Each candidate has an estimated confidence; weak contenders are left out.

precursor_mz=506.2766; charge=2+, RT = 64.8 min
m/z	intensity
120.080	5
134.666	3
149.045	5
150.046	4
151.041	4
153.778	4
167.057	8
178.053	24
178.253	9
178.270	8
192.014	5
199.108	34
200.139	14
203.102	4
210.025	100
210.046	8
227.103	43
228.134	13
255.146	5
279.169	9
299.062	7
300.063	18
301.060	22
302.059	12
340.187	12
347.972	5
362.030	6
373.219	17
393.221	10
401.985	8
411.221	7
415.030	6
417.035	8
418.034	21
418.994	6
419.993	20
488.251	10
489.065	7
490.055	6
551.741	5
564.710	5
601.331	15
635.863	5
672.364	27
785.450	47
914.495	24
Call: PELALDTPR, 0.99
Modified residues: none; Formula: C44H74N12O15; Mass error: -1.0 ppm; Explained intensity: 37%; Cleavages seen: 6 of 8; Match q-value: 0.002; Species: Mus musculus; Residues the ladder does not order: T7-R9
Labelled peaks:
120.080	5	n/a
134.666	3	n/a
149.045	5	n/a
150.046	4	n/a
151.041	4	n/a
153.778	4	n/a
167.057	8	n/a
178.053	24	n/a
178.253	9	n/a
178.270	8	n/a
192.014	5	n/a
199.108	34	a(2)
200.139	14	n/a
203.102	4	n/a
210.025	100	n/a
210.046	8	n/a
227.103	43	b(2)
228.134	13	n/a
255.146	5	y(2)-17
279.169	9	n/a
299.062	7	n/a
300.063	18	n/a
301.060	22	n/a
302.059	12	n/a
340.187	12	b(3)
347.972	5	n/a
362.030	6	n/a
373.219	17	y(3)
393.221	10	n/a
401.985	8	n/a
411.221	7	b(4)
415.030	6	n/a
417.035	8	n/a
418.034	21	n/a
418.994	6	n/a
419.993	20	n/a
488.251	10	y(4)
489.065	7	n/a
490.055	6	n/a
551.741	5	n/a
564.710	5	n/a
601.331	15	y(5)
635.863	5	n/a
672.364	27	y(6)
785.450	47	y(7)
914.495	24	y(8)

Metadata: Organism of origin: Mus musculus. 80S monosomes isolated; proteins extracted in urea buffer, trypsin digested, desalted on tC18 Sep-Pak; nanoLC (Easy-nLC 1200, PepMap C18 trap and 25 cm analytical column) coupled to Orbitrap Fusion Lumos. Recorded for this sample: material: testis; time: adult; extract: 80S ribosome (monosome) proteins. The sample was digested using trypsin. Tandem mass spectra were obtained on Orbitrap Fusion Lumos by means of HCD fragmentation.